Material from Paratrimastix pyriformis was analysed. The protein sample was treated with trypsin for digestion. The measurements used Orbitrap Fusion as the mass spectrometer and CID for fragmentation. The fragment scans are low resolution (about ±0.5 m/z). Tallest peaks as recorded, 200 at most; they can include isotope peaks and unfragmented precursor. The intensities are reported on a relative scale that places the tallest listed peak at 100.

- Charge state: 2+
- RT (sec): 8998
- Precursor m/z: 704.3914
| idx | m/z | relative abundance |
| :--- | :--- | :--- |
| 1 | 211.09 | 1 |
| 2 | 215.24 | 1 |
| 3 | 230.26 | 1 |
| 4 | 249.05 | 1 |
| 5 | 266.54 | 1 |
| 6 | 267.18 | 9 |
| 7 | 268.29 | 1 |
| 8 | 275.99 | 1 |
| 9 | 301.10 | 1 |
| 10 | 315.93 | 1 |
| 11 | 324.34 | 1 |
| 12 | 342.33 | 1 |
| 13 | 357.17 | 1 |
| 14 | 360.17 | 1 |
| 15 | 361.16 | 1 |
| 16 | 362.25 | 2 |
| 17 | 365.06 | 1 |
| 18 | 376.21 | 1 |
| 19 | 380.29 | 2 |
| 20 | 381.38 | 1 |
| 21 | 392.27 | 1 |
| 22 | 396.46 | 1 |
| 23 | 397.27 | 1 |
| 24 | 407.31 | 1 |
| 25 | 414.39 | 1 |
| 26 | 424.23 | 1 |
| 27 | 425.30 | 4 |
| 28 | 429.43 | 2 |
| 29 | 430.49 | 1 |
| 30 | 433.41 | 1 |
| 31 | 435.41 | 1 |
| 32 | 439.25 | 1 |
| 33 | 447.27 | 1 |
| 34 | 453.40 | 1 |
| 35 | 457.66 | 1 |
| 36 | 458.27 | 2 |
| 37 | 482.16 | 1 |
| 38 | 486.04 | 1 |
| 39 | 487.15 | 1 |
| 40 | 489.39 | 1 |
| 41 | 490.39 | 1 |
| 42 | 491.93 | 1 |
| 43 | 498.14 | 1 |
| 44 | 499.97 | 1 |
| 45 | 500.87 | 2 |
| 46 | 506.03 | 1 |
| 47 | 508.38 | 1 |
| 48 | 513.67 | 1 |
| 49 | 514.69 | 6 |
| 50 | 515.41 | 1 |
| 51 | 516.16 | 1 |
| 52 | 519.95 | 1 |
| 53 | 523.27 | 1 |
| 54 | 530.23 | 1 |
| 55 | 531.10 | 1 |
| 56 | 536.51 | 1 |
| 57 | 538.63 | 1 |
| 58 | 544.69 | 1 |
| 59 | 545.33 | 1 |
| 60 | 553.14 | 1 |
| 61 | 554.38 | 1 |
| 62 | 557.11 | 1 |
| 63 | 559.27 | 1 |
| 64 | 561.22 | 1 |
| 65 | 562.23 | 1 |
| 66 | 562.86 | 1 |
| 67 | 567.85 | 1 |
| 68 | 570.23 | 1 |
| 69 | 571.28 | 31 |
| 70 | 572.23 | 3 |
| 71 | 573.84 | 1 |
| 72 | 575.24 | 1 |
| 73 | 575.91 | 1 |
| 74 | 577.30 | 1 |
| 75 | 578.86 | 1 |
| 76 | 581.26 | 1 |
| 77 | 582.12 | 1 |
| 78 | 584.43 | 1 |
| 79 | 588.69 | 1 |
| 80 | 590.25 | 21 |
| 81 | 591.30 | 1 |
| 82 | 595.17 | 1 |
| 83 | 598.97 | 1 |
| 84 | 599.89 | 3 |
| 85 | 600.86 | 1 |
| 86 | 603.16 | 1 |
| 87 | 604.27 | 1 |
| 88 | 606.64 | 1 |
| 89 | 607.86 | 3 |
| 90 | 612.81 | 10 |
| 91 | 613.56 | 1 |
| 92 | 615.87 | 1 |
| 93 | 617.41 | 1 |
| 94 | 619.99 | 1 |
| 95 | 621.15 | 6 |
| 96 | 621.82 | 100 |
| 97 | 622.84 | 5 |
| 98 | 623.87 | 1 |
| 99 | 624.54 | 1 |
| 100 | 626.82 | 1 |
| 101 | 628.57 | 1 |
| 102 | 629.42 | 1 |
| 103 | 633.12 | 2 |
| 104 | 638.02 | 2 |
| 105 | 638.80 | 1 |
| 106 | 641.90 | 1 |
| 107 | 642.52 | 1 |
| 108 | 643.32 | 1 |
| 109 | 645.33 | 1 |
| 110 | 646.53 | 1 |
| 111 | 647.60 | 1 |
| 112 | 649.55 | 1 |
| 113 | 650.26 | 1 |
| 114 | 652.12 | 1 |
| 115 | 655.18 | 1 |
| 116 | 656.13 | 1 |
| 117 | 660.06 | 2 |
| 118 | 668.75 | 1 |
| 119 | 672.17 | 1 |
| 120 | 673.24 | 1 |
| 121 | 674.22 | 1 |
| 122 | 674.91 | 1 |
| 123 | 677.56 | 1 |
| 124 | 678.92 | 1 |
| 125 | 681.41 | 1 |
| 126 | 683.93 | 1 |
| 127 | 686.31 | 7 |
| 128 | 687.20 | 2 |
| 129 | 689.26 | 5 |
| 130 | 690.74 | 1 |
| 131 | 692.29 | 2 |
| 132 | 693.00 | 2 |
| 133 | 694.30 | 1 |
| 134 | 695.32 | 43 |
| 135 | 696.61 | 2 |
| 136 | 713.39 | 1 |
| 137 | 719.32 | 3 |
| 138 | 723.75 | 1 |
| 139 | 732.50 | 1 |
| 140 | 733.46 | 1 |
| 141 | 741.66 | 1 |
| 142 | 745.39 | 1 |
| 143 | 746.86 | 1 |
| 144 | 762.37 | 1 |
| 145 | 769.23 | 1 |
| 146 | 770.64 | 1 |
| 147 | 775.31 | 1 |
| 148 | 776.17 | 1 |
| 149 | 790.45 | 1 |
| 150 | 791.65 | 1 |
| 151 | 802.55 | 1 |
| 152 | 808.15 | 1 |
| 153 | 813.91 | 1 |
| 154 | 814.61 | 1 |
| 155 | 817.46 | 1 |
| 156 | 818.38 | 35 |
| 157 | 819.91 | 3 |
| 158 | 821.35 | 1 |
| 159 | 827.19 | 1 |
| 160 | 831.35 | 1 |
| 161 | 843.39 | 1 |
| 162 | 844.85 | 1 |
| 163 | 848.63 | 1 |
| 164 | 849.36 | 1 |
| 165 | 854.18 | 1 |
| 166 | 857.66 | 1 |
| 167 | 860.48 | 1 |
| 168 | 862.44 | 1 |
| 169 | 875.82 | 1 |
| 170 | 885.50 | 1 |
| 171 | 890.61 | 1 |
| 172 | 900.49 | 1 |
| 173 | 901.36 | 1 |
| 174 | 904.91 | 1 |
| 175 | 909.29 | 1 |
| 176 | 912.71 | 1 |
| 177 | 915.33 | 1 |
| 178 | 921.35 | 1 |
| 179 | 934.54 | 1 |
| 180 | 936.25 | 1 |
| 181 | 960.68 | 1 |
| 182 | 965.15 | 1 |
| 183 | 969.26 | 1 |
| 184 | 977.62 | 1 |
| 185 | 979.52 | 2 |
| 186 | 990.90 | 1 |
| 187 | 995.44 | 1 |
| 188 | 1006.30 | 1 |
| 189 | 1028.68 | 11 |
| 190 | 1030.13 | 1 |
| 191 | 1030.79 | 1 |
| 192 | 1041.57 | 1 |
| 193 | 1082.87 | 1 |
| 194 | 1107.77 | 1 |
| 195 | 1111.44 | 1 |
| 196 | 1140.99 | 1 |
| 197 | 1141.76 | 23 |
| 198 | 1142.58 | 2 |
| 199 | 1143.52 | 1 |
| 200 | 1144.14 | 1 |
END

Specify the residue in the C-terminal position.
F (phenylalanine).

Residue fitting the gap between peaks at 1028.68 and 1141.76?
The spacing comes out at 113.08. That corresponds to leucine or isoleucine (L/I), residue mass 113.08.

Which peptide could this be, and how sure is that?
(tmt)-AQPYEPLLTF
Conf.: very strong, 99%
Alternative assignments: -

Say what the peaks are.
mz,ion
267.18,y2
429.43,b2
430.49,b2 13C
590.25,y5
591.30,y5 13C
689.26,b4
695.32,precursor-H2O++
719.32,y6
818.38,b5
1028.68,b7
1141.76,b8
1142.58,b8 13C